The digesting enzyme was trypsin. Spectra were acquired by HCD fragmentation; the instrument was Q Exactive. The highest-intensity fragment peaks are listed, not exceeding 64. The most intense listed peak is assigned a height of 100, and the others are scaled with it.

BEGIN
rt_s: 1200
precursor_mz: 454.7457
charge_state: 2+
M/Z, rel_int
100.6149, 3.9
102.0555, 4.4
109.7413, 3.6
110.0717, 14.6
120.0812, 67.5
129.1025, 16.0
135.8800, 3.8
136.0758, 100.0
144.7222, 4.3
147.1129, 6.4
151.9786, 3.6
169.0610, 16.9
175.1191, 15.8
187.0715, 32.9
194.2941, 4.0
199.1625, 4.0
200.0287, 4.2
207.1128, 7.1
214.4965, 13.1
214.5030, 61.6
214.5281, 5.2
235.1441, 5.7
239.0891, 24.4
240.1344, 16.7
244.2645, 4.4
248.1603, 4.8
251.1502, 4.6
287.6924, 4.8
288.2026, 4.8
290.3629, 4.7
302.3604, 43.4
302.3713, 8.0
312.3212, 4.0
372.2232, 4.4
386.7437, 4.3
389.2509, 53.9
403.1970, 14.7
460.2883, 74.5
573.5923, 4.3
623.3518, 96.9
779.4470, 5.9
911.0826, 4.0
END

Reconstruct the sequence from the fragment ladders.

In neutral form, the 2+ precursor at m/z 454.7457 has a mass of 907.477 Da.

y-ion series, C-terminus onward, starting at 19.018 (water plus a proton):
y1 175.1191: +156.1013 = R
y2 288.2026: +113.0835 = L/I
y3 389.2509: +101.0483 = T
y4 460.2883: +71.0374 = A
y5 623.3518: +163.0635 = Y
y(n) 779.4470: +156.0952 = a gap (could be R, or G + V, in either order)
MH+ exceeds the last y ion by 129.04, corresponding to E

Sequence with mass gaps: E[156.0952]YATLR. Each L may be isoleucine.

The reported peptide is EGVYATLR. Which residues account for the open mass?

GV accounts for the 156.0952 gap (calc. 156.090).
Peptide mass: 907.476 Da (calculated).

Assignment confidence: 99%
Ions assigned: [(175.1191, "y1+ +R"), (288.2026, "y2+ +L"), (389.2509, "y3+ +T"), (460.2883, "y4+ +A"), (623.3518, "y5+ +Y"), (779.4470, "y7+ +GV"), (187.0715, "b2+ +EG"), (372.2232, "y3-NH3+"), (169.0610, "b2-H2O+"), (102.0555, "a1+"), (136.0758, "Y immonium")]